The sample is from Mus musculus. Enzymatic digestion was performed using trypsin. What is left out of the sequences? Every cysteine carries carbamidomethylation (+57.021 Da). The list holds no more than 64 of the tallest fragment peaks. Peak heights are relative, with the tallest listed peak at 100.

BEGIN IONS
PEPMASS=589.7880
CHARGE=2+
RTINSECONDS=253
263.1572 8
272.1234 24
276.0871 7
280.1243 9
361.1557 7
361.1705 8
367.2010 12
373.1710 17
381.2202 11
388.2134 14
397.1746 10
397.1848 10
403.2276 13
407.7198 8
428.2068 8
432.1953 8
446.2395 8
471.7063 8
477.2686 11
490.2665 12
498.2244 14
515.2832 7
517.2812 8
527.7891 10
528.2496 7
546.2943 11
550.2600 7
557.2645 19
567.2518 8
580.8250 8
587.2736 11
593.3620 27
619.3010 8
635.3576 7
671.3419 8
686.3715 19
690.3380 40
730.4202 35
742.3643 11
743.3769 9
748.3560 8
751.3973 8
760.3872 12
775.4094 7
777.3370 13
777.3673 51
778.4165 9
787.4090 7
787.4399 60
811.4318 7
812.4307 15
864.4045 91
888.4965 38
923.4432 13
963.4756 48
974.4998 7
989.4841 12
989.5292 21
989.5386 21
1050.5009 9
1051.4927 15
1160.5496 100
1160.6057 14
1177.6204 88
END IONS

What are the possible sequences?
QSVSSAELDSR - 99%

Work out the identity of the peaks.
490.27 → y(4)
619.30 → y(5) +E
690.34 → y(6) +A
777.37 → y(7) +S
864.40 → y(8) +S
963.48 → y(9) +V
1050.50 → y(10) +S
361.17 → SVSS internal

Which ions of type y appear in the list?
y4, y5, y6, y7, y8, y9 and y10.

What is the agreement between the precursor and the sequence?
Theory gives m/z 589.7860; the error is then +3.4 ppm.

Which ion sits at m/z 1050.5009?
That peak, m/z 1050.5009, is y(10): the last 10 residues (SVSSAELDSR), charge 1+.

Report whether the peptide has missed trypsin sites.
No.